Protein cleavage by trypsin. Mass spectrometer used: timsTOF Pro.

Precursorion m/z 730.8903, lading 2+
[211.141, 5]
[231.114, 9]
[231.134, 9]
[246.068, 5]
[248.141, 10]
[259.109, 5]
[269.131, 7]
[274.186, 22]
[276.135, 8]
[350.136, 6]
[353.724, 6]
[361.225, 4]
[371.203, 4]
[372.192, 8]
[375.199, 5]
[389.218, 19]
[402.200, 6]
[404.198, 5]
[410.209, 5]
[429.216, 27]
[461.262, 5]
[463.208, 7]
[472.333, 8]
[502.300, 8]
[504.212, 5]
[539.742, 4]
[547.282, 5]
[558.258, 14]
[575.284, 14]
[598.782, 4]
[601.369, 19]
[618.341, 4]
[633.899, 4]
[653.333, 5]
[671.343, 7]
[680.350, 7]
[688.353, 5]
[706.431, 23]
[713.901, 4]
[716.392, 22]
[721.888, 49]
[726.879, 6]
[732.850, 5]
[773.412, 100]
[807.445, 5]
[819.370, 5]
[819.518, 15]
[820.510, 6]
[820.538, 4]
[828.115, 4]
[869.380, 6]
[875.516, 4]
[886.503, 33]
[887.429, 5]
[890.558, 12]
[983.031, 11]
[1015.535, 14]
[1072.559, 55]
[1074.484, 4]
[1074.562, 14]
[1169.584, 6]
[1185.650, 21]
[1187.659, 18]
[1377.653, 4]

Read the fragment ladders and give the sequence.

Precursor m/z 730.8903, charge 2+, neutral mass 1459.766 Da.

y ions, from the C-terminus, starting at water plus a proton (19.018):
y2 274.186: +255.168 = a gap (could be R + V, in either order)
y4 502.300: +228.114 = a gap (could be D + L/I, or E + V, in either order)
y5 601.369: +99.069 = V
y6 716.392: +115.023 = D
y7 773.412: +57.020 = G
y8 886.503: +113.091 = L/I
y9 1015.535: +129.032 = E
y11 1185.650: +170.115 = a gap (could be A + V, or G + L/I, in either order)
What is left from the last y ion to MH+: 275.12 = a gap (could be F + Q, or K + M(+15.99), in either order)

b series, read from the N-terminus, starting from a proton (1.007):
b2 276.135: +275.128 = a gap (could be F + Q, or K + M(+15.99), in either order)
b3 389.218: +113.083 = L/I
b? 575.284: +186.066 = a gap (could be W, or A + D, or E + G, in either order)
b? 688.353: +113.069 = L/I
b? 1072.559: +384.206 = an unassigned stretch
The whole peptide (MH+ - H2O) lies 370.20 above the last b ion, matching an unassigned stretch

Joining the ladders at b 389.218 and y 1015.535: 57.03 = G
Joining the ladders at b 1072.559 and y 502.300: 113.08 = L/I
Joining the ladders at b 1072.559 and y 274.186: 115.04 = D

These steps get as far as <gap 275.128>LGELGDVLD<gap 255.168>, leaving the gaps open. Mass does not tell L from I, so L stands for either.

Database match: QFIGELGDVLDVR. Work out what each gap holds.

Gap 275.128 -> QF (275.127)
Gap 255.168 -> VR (255.170)
Whole peptide: calculated 1459.767 Da, measured 1459.766.

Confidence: 0.99
Annotation:
248.141 → a2
259.109 → b2-NH3
274.186 → y2
276.135 → b2
361.225 → a3
371.203 → b3-H2O
372.192 → b3-NH3
389.218 → b3
429.216 → b4-NH3
502.300 → y4
547.282 → a5
558.258 → b5-NH3
575.284 → b5
601.369 → y5
671.343 → b6-NH3
688.353 → b6
716.392 → y6
721.888 → parent-H2O(2+)
773.412 → y7
886.503 → y8
1015.535 → y9
1072.559 → b10
1169.584 → b11-H2O
1185.650 → y11